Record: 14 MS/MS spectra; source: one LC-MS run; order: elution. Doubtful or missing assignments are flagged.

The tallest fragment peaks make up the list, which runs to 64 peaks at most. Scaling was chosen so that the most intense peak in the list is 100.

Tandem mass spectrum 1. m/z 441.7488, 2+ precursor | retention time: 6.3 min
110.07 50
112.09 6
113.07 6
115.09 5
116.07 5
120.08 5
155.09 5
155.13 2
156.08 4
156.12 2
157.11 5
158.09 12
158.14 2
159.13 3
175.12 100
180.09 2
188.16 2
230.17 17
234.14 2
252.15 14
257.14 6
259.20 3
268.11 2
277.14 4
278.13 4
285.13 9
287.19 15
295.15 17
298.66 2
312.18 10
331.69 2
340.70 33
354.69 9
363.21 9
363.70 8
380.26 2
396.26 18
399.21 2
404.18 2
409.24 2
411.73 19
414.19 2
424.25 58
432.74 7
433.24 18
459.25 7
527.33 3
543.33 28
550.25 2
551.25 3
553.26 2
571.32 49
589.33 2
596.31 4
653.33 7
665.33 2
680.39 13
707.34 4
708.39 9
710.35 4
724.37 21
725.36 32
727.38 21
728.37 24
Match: unassigned

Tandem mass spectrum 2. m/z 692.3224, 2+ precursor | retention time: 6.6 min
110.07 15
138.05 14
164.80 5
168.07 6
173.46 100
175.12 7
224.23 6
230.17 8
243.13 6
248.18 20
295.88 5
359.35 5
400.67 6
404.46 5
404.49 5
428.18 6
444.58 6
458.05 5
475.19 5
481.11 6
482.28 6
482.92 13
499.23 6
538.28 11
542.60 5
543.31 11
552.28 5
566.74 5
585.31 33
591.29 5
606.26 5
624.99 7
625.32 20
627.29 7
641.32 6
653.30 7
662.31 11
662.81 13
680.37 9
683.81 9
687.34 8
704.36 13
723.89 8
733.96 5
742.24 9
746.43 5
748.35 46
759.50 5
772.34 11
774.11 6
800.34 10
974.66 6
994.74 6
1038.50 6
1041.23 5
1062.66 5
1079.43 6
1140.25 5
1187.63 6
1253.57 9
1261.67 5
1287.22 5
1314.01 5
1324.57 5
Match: none found

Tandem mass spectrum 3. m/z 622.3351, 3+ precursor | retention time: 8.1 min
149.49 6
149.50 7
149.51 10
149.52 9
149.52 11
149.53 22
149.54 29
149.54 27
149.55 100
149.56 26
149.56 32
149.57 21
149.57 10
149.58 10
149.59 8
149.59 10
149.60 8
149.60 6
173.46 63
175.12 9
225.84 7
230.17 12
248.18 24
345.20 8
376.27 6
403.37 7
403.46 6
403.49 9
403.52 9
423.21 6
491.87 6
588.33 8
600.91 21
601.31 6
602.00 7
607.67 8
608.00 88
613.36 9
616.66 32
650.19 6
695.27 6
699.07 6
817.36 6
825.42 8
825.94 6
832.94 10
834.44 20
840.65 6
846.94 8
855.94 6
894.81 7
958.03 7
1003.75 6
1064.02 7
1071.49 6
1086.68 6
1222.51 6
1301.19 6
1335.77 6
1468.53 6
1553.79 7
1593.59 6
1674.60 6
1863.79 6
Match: unknown

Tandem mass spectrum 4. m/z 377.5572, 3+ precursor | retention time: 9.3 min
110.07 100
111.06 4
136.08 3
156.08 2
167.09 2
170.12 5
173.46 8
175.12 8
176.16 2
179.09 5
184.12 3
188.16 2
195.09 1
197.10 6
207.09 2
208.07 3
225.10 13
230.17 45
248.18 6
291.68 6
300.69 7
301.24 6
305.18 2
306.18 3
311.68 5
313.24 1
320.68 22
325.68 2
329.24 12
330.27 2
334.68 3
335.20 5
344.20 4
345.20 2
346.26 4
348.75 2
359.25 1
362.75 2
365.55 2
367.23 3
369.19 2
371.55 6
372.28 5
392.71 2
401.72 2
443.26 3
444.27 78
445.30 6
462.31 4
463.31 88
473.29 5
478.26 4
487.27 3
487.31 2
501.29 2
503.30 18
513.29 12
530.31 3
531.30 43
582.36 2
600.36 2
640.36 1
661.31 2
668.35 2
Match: no confident match

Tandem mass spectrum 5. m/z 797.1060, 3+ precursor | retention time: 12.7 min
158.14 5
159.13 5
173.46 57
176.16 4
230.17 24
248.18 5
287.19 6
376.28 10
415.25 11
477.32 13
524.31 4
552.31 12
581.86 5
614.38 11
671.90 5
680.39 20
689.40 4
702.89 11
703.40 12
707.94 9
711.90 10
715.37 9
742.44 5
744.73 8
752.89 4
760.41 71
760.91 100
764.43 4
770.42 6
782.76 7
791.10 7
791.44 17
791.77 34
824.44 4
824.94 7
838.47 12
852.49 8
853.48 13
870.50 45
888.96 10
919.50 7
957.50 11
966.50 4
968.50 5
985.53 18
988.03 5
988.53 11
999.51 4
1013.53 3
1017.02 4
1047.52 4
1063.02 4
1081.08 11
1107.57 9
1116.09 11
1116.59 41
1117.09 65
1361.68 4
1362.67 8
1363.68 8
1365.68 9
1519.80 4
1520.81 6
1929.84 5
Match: [TMT6plex]-GQHYFGQK[TMT6plex]DQQHTK[TMT6plex] (secure)
Elemental formula: C98[13C]12H168N27[15N]3O29
Source protein: Semenogelin-2 (SEMG2, Q02383)
Species: Homo sapiens
Fragment assignments: 230.17 -> tag ion, 287.19 -> b(1)+, 376.28 -> y(1)+, 415.25 -> b(2)+, 477.32 -> y(2)+, 524.31 -> a(3)+, 552.31 -> b(3)+, 614.38 -> y(3)+, 671.90 -> y(7)++, 702.89 -> b(8)++, 703.40 -> b(8)++ iso1, 715.37 -> b(4)+, 742.44 -> y(4)+, 760.41 -> b(9)++, 760.91 -> b(9)++ iso1, 764.43 -> y(9)++, 791.10 -> prec-H2O+++, 791.44 -> prec-NH3+++, 791.77 -> prec-NH3+++ iso1, 824.44 -> b(10)++, 824.94 -> b(10)++ iso1, 852.49 -> y(5)-H2O+, 853.48 -> y(5)-NH3+, 870.50 -> y(5)+, 919.50 -> y(11)++, 968.50 -> y(6)-NH3+, 985.53 -> y(6)+, 988.03 -> y(12)++, 988.53 -> y(12)++ iso1, 1047.52 -> b(7)+, 1519.80 -> b(9)+, 1520.81 -> b(9)+ iso1

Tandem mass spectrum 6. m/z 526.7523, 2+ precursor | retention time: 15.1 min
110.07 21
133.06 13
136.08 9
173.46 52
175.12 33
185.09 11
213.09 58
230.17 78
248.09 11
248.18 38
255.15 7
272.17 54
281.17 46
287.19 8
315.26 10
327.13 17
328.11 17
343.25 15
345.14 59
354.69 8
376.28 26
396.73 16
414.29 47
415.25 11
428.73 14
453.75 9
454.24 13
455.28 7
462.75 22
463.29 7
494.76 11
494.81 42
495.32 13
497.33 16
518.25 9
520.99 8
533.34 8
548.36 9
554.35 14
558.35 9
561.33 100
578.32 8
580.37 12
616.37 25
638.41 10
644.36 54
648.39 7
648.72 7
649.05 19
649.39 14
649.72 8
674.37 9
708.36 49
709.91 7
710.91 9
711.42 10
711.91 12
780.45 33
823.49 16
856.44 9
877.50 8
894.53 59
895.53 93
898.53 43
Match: [TMT6plex]-LAM[Oxidation]M[Oxidation]PDN (secure)
Elemental formula: C40[13C]4H74N9[15N]O15S2
Source protein: Synaptogyrin-4 (SYNGR4, O95473)
Species: Homo sapiens
Fragment assignments: 133.06 -> y(1)+, 230.17 -> tag ion, 248.09 -> y(2)+, 315.26 -> a(1)+, 327.13 -> y(3)-H2O+, 328.11 -> y(3)-NH3+, 343.25 -> b(1)+, 345.14 -> y(3)+, 414.29 -> b(2)+, 494.76 -> prec-CH4SO++, 497.33 -> b(3)-CH4SO+, 561.33 -> b(3)+, 644.36 -> b(4)-CH4SO+, 708.36 -> b(4)+, 856.44 -> b(6)-CH4SO+

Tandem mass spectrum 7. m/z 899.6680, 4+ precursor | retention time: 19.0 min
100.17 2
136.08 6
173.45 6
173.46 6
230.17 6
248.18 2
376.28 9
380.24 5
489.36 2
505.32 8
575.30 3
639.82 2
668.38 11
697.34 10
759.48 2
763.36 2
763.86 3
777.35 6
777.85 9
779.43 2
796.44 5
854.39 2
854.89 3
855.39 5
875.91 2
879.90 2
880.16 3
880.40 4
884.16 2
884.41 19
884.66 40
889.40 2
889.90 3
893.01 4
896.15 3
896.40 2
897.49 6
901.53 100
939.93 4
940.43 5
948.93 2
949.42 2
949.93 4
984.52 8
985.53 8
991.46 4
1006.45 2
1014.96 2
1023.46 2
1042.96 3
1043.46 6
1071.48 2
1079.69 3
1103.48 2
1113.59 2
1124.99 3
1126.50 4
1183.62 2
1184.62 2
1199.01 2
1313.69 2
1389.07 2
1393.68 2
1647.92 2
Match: unidentified

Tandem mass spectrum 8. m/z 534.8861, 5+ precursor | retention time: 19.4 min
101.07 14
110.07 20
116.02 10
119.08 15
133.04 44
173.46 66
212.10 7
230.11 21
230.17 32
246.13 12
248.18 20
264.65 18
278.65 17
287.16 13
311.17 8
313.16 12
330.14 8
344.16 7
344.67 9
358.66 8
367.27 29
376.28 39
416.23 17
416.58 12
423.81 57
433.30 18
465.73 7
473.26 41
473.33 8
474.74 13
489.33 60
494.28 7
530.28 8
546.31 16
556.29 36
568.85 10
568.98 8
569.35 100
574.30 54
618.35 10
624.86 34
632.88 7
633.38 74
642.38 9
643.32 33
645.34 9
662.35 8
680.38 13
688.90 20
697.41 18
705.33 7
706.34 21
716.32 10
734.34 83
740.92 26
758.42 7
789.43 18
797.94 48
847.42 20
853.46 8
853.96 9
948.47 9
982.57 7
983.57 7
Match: [TMT6plex]-GEGTC[Carbamidomethyl]ITQNSQQC[Carbamidomethyl]MLK[TMT6plex]K[TMT6plex] (secure)
Elemental formula: C102[13C]12H195N28[15N]3O35S3
Source protein: Acrosomal protein SP-10 (ACRV1, P26436)
Species: Homo sapiens
Fragment assignments: 101.07 -> Q immonium, 133.04 -> C(cam) immonium, 212.10 -> TQ-H2O internal, 230.11 -> TQ internal, 230.17 -> tag ion, 330.14 -> QNS internal, 344.16 -> TQN internal, 367.27 -> y(2)++, 376.28 -> y(1)+, 416.23 -> b(2)+, 423.81 -> y(3)++, 473.26 -> b(3)+, 489.33 -> y(4)++, 494.28 -> y(8)+++, 546.31 -> a(4)+, 556.29 -> b(4)-H2O+, 569.35 -> y(5)++, 574.30 -> b(4)+, 624.86 -> y(6)-NH3++, 633.38 -> y(6)++, 688.90 -> y(7)-NH3++, 697.41 -> y(7)++, 706.34 -> a(5)+, 716.32 -> b(5)-H2O+, 734.34 -> b(5)+, 740.92 -> y(8)++, 789.43 -> y(9)-NH3++, 797.94 -> y(9)++, 847.42 -> b(6)+, 853.46 -> y(10)-NH3++, 853.96 -> y(10)-NH3++ iso1, 948.47 -> b(7)+

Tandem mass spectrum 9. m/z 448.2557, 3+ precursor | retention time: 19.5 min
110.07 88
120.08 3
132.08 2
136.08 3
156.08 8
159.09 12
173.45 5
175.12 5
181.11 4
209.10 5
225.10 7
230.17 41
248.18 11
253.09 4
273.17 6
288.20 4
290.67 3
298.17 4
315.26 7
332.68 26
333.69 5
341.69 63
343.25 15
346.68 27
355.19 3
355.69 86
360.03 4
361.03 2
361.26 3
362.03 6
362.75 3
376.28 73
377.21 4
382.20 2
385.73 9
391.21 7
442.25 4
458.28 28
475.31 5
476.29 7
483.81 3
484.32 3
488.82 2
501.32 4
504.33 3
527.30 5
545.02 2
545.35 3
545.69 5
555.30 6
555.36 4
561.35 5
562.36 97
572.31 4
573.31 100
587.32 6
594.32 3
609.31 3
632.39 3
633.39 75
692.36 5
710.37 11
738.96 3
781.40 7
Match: unidentified

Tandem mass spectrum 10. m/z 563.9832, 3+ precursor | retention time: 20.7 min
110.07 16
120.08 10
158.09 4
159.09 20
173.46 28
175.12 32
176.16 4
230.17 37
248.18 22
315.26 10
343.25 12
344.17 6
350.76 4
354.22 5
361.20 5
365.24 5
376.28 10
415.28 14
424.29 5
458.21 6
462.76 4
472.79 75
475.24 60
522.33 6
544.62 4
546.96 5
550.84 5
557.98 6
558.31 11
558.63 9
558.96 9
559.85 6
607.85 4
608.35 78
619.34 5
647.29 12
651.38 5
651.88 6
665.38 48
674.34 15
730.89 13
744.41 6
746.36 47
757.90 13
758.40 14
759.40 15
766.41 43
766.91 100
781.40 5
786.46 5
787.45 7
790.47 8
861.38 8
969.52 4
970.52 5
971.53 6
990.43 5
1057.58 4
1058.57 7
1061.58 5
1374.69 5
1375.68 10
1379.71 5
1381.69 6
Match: [TMT6plex]-IK[TMT6plex]EDVGDNWR (secure)
Elemental formula: C69[13C]8H122N18[15N]2O22
Source protein: Protein Hook homolog 1 (HOOK1, Q9UJC3)
Species: Homo sapiens
Fragment assignments: 158.09 -> y(1)-NH3+, 159.09 -> W immonium, 175.12 -> y(1)+, 230.17 -> tag ion, 315.26 -> a(1)+, 343.25 -> b(1)+, 344.17 -> y(2)-NH3+, 350.76 -> b(2)++, 361.20 -> y(2)+, 415.28 -> b(3)++, 458.21 -> y(3)-NH3+, 472.79 -> b(4)++, 475.24 -> y(3)+, 522.33 -> b(5)++, 550.84 -> b(6)++, 557.98 -> prec-H2O+++, 558.31 -> prec-H2O+++ iso1, 608.35 -> b(7)++, 647.29 -> y(5)+, 665.38 -> b(8)++, 674.34 -> y(9)++, 746.36 -> y(6)+, 861.38 -> y(7)+, 990.43 -> y(8)+

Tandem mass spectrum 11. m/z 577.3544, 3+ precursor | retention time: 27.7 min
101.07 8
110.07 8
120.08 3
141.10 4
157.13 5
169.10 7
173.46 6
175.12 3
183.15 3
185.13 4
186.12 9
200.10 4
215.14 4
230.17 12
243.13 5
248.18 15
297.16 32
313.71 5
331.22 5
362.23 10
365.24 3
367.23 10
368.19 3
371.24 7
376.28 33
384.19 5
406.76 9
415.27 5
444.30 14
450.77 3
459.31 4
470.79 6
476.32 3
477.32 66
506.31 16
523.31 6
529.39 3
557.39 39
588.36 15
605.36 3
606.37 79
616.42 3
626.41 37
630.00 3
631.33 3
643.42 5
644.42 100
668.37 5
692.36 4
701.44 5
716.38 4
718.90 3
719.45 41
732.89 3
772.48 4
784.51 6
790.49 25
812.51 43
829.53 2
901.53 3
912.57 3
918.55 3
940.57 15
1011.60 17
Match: [TMT6plex]-TLISPAQALETK[TMT6plex] (secure)
Elemental formula: C72[13C]8H138N16[15N]2O23
Source protein: T-complex protein 11 homolog (TCP11, Q8WWU5)
Species: Homo sapiens
Fragment assignments: 101.07 -> Q immonium, 141.10 -> PA-CO internal, 157.13 -> AL-CO internal, 169.10 -> PA internal, 185.13 -> AL internal, 200.10 -> AQ internal, 215.14 -> LE-CO internal, 230.17 -> tag ion, 243.13 -> LE internal, 297.16 -> PAQ internal, 331.22 -> b(1)+, 368.19 -> PAQA internal, 376.28 -> y(1)+, 384.19 -> SPAQ internal, 444.30 -> b(2)+, 450.77 -> y(6)-H2O++, 459.31 -> y(2)-H2O+, 477.32 -> y(2)+, 529.39 -> a(3)+, 557.39 -> b(3)+, 588.36 -> y(3)-H2O+, 606.37 -> y(3)+, 616.42 -> a(4)+, 626.41 -> b(4)-H2O+, 644.42 -> b(4)+, 701.44 -> y(4)-H2O+, 719.45 -> y(4)+, 772.48 -> y(5)-H2O+, 784.51 -> a(6)+, 790.49 -> y(5)+, 812.51 -> b(6)+, 901.53 -> y(6)-NH3+, 912.57 -> a(7)+, 918.55 -> y(6)+, 940.57 -> b(7)+, 1011.60 -> b(8)+

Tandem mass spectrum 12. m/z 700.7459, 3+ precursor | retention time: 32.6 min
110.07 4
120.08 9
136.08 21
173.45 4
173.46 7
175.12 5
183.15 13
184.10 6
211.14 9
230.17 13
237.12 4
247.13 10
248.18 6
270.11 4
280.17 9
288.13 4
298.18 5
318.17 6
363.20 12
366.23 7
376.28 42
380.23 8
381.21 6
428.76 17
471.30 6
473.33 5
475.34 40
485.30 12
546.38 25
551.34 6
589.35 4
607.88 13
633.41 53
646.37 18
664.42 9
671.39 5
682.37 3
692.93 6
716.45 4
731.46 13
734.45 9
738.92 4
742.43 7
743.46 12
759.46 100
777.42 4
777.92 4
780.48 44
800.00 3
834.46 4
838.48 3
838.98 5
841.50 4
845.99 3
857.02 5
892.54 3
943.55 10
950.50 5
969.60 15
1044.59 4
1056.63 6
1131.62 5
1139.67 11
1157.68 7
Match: no reliable match

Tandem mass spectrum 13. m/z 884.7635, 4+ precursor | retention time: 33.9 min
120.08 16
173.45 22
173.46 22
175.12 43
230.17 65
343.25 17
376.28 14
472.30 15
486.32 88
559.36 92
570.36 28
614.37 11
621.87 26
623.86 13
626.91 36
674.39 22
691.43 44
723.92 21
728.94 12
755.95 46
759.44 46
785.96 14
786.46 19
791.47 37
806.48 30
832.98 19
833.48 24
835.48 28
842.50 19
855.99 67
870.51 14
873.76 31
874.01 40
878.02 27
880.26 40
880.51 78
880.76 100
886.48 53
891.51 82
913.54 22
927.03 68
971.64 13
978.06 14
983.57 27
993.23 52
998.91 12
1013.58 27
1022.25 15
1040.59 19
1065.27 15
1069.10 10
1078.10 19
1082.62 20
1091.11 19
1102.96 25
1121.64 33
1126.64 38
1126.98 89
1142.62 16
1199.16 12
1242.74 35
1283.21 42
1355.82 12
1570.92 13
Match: [TMT6plex]-LEAAK[TMT6plex]PALEEAEAALNTIK[TMT6plex]PNDIATVR (secure)
Elemental formula: C148[13C]12H270N37[15N]3O48
Source protein: Dynein axonemal heavy chain 8 (DNAH8, Q96JB1)
Species: Homo sapiens
Fragment assignments: 175.12 -> y(1)+, 230.17 -> tag ion, 343.25 -> b(1)+, 472.30 -> b(2)+, 486.32 -> b(5)++, 559.36 -> y(5)+, 570.36 -> b(7)++, 614.37 -> b(4)+, 621.87 -> y(9)++, 626.91 -> b(8)++, 674.39 -> y(6)+, 691.43 -> b(9)++, 728.94 -> y(11)++, 755.95 -> b(10)++, 785.96 -> y(12)++, 786.46 -> y(12)++ iso1, 791.47 -> b(11)++, 842.50 -> y(13)++, 855.99 -> b(12)++, 878.02 -> y(14)++, 880.26 -> prec-H2O++++, 880.51 -> prec-NH3++++, 880.76 -> prec-NH3++++ iso1, 891.51 -> b(13)++, 913.54 -> y(15)++, 927.03 -> b(14)++, 971.64 -> b(5)+, 978.06 -> y(16)++, 983.57 -> b(15)++, 993.23 -> b(22)+++, 1013.58 -> y(17)++, 1022.25 -> y(25)+++, 1040.59 -> b(16)++, 1065.27 -> y(26)+++, 1069.10 -> y(18)-H2O++, 1078.10 -> y(18)++, 1091.11 -> b(17)++, 1142.62 -> y(19)++, 1199.16 -> y(20)++, 1242.74 -> y(9)+, 1283.21 -> y(22)++, 1355.82 -> y(10)+, 1570.92 -> y(12)+

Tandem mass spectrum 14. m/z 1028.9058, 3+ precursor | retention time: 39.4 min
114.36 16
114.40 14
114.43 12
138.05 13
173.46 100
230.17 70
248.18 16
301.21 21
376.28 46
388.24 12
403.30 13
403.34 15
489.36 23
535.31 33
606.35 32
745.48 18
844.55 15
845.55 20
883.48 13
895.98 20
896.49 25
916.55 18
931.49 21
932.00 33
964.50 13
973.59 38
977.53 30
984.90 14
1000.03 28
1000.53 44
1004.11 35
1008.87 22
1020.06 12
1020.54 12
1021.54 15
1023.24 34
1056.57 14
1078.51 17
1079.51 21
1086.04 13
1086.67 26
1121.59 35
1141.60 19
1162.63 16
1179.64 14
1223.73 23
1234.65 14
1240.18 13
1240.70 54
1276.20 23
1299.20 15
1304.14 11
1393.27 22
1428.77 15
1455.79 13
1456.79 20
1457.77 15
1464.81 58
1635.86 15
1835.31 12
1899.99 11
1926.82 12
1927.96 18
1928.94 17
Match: [TMT6plex]-ASFAPMEDK[TMT6plex]LNQAHLEVQQLK[TMT6plex] (secure)
Elemental formula: C129[13C]12H229N32[15N]3O39S
Source protein: Outer dense fiber protein 2 (ODF2, Q5BJF6)
Species: Homo sapiens
Fragment assignments: 230.17 -> tag ion, 301.21 -> b(1)+, 376.28 -> y(1)+, 388.24 -> b(2)+, 489.36 -> y(2)+, 535.31 -> b(3)+, 606.35 -> b(4)+, 745.48 -> y(4)+, 844.55 -> y(5)+, 895.98 -> b(12)++, 896.49 -> b(12)++ iso1, 931.49 -> b(13)++, 932.00 -> b(13)++ iso1, 973.59 -> y(6)+, 1000.03 -> b(14)++, 1000.53 -> b(14)++ iso1, 1004.11 -> y(13)++, 1023.24 -> prec-NH3+++, 1056.57 -> b(15)++, 1078.51 -> b(8)+, 1079.51 -> b(8)+ iso1, 1086.67 -> y(7)+, 1223.73 -> y(8)+, 1234.65 -> b(18)++, 1240.18 -> y(17)++

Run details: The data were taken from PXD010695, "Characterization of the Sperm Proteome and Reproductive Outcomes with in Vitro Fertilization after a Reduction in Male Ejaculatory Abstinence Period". This sample is of Homo sapiens origin. Sample details: material: sperm from semen; clinical group: normal. The digesting enzyme was trypsin. Spectra from Orbitrap Fusion, fragmentation method HCD.